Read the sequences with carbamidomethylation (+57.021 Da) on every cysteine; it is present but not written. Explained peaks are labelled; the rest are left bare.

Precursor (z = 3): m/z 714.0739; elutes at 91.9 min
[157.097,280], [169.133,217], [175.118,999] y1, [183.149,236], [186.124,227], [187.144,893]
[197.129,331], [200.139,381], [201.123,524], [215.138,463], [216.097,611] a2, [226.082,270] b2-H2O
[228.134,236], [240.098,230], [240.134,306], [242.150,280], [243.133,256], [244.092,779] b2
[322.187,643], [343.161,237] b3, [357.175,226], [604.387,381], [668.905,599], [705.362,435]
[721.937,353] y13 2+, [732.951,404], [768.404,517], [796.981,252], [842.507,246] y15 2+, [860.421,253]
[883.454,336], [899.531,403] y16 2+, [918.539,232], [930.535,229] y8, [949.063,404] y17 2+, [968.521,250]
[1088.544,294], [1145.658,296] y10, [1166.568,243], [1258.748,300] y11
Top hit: NEVNLQAIISKLQKELSGR [0.90]
Chemical formula: C92H162N28O30
Theoretical neutral mass: 2139.2012 Da
Intensity explained: 34%
Cleavages seen: 8 of 18
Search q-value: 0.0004
Observed mass: 2139.200 Da

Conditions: Species in the dataset: Homo sapiens and Doryteuthis pealeii. Proteins were subjected to digestion with trypsin. Acquisition: HCD on Orbitrap Exploris 480.